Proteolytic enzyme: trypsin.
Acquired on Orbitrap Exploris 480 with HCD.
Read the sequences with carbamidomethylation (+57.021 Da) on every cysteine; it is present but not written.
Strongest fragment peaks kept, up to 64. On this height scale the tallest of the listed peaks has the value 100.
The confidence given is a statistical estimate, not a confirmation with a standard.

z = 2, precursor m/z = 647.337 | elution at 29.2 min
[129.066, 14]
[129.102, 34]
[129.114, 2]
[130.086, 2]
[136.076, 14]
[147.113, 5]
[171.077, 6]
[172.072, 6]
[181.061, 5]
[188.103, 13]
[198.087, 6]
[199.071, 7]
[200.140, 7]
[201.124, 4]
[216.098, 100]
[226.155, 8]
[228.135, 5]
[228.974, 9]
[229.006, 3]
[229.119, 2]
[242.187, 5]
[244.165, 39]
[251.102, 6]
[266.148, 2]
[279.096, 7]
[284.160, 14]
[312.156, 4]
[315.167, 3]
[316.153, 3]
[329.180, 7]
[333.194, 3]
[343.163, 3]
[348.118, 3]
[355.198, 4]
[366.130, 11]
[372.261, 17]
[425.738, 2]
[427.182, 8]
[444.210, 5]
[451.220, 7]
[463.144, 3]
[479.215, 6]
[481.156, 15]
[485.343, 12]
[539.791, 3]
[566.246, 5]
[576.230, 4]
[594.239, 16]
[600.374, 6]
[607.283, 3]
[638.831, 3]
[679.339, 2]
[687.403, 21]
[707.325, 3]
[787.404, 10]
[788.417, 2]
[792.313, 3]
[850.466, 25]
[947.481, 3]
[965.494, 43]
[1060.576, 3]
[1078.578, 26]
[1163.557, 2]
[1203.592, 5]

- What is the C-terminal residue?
  Residue: lysine (K).

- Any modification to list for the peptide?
  No modifications to list.

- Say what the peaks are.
  - 147.113: y1+
- 244.165: y2+
- 372.261: y3+
- 485.343: y4+
- 600.374: y5+
- 687.403: y6+
- 850.466: y7+
- 425.738: y7++
- 965.494: y8+
- 1078.578: y9+
- 539.791: y9++
- 216.098: b2+
- 329.180: b3+
- 444.210: b4+
- 129.102: y1-H2O+
- 130.086: y1-NH3+
- 226.155: y2-H2O+
- 947.481: y8-H2O+
- 1060.576: y9-H2O+
- 198.087: b2-H2O+
- 199.071: b2-NH3+
- 312.156: b3-NH3+
- 427.182: b4-NH3+
- 792.313: b7-NH3+
- 188.103: a2+
- 638.831: parent-NH3++
- 200.140: internal NL-CO
- 201.124: internal LD-CO
- 228.135: internal NL
- 229.119: internal LD
- 242.187: internal IK
- 251.102: internal YS
- 279.096: internal DY
- 316.153: internal SDI
- 343.163: internal NLD
- 348.118: internal DYS-H2O
- 366.130: internal DYS
- 479.215: internal LDYS
- 481.156: internal DYSD
- 136.076: immonium Y

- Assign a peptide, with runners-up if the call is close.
  TNLDYSDIKPK - confident, 99%